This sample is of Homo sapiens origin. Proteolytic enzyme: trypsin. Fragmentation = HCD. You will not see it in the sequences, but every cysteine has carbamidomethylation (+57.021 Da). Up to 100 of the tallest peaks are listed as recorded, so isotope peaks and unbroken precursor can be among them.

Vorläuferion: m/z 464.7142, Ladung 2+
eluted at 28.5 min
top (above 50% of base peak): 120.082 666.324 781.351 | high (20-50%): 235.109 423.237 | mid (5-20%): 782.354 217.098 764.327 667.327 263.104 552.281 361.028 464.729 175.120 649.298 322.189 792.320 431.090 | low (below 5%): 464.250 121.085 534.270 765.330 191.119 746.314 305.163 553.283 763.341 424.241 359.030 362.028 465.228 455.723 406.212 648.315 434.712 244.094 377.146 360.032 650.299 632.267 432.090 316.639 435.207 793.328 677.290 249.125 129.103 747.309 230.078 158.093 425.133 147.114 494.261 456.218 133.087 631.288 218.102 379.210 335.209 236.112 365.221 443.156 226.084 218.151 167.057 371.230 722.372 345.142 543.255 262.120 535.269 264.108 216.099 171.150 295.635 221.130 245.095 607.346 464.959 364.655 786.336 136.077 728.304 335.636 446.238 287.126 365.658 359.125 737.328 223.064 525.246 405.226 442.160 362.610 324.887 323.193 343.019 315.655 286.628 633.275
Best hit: FDNETFR [99%]
PTMs: none
Chemical formula: C41H57N11O14
Calculated monoisotopic mass: 927.4086 Da
Precursor error: +5.6 ppm
Explained intensity: 75%
Bonds covered: 6 of 6
Taxon: Homo sapiens
Order not shown by the fragments: none
Peak labels: 175.120 = y1 | 322.189 = y2 | 423.237 = y3 | 552.281 = y4 | 666.324 = y5 | 781.351 = y6 | 263.104 = b2 | 377.146 = b3 | 158.093 = y1-NH3 | 305.163 = y2-NH3 | 405.226 = y3-H2O | 406.212 = y3-NH3 | 534.270 = y4-H2O | 648.315 = y5-H2O | 649.298 = y5-NH3 | 763.341 = y6-H2O | 764.327 = y6-NH3 | 235.109 = a2 | 216.099 = NE-CO internal | 221.130 = TF-CO internal | 226.084 = NE-H2O internal | 230.078 = DN internal | 244.094 = NE internal | 249.125 = TF internal | 345.142 = NET internal | 120.082 = Imm-F | 121.085 = Imm-F 13C | 236.112 = a2 13C | 245.095 = NE internal 13C | 264.108 = b2 13C | 323.193 = y2 13C | 424.241 = y3 13C | 535.269 = y4-H2O 13C | 553.283 = y4 13C | 650.299 = y5-NH3 13C | 667.327 = y5 13C | 765.330 = y6-NH3 13C | 782.354 = y6 13C